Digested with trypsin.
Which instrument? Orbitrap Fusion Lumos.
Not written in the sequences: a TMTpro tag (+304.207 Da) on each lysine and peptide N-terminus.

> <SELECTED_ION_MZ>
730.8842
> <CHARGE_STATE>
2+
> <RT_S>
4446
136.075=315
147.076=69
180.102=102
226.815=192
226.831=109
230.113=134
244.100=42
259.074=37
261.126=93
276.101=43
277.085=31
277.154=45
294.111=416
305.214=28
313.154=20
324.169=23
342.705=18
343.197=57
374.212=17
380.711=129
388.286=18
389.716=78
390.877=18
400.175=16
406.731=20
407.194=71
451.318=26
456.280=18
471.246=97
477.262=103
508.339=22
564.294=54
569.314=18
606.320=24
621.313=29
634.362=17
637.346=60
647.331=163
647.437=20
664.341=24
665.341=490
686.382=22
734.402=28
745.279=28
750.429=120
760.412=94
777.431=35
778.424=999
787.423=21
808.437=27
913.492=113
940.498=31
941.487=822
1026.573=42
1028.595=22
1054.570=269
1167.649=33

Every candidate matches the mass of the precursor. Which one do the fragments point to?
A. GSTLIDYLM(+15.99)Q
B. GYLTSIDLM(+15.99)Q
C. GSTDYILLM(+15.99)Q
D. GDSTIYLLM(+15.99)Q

The answer is D, GDSTIYLLM(+15.99)Q.

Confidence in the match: very strong
Interpreted peaks: Imm-Y (136.075), y1+ (147.076), y2-CH4SO+ (230.113), internal LM(+15.99) (261.126), y2-H2O+ (276.101), y2-NH3+ (277.085), internal IY (277.154), y2+ (294.111), cleaved tag (305.214), y3-CH4SO+ (343.197), internal LLM(+15.99) (374.212), y3+ (407.194), y4-CH4SO+ (456.280), b2+ (477.262), b3+ (564.294), a4+ (637.346), b4-H2O+ (647.331), b4+ (665.341), a5+ (750.429), b5-H2O+ (760.412), b5+ (778.424), a6+ (913.492), b6+ (941.487), a7+ (1026.573), b7+ (1054.570), b8+ (1167.649)